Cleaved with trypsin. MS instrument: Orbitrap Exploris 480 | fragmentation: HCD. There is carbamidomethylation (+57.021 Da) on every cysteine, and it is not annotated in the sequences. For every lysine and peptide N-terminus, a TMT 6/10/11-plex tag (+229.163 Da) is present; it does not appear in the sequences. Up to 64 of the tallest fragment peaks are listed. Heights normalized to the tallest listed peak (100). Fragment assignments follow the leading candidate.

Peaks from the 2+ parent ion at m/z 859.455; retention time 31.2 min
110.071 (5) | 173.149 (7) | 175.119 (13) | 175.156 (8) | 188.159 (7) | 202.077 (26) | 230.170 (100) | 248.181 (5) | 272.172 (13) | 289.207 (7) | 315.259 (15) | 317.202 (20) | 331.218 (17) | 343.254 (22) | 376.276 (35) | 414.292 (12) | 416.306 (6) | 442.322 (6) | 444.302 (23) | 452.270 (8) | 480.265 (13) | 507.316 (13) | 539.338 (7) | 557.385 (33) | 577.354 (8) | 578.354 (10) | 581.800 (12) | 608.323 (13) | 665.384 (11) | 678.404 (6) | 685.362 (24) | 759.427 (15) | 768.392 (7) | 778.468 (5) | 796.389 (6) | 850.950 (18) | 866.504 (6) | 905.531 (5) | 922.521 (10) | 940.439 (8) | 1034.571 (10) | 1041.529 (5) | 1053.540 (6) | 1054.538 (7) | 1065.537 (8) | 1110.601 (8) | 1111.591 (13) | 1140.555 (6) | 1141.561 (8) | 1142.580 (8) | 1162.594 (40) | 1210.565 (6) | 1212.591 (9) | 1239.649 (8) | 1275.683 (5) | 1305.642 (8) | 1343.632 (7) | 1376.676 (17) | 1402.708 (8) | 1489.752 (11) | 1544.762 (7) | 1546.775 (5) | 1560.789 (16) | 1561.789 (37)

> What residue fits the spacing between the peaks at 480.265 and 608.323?
That is a gap of 128.058, so it matches glutamine (Q) (residue mass 128.059).

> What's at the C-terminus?
K, that is, lysine.

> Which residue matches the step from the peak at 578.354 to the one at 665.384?
For a gap of 87.030, the match is serine (S), with residue mass 87.032.

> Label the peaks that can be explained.
376.276 = y1 | 507.316 = y2 | 578.354 = y3 | 665.384 = y4 | 778.468 = y5 | 922.521 = y7 | 317.202 = b1 | 480.265 = b2 | 608.323 = b3 | 796.389 = b5 | 940.439 = b7 | 1140.555 = b9 | 289.207 = a1 | 452.270 = a2 | 768.392 = a5 | 230.170 = cleaved tag | 1141.561 = b9 M+1

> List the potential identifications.
#1 SYQGMGSLSAMK: 0.99
Probably co-isolated: TILPPDENYAK [z=2] - 444.302 = b2 | 557.385 = b3 | 1065.537 = y7 | 1162.594 = y8 | 1275.683 = y9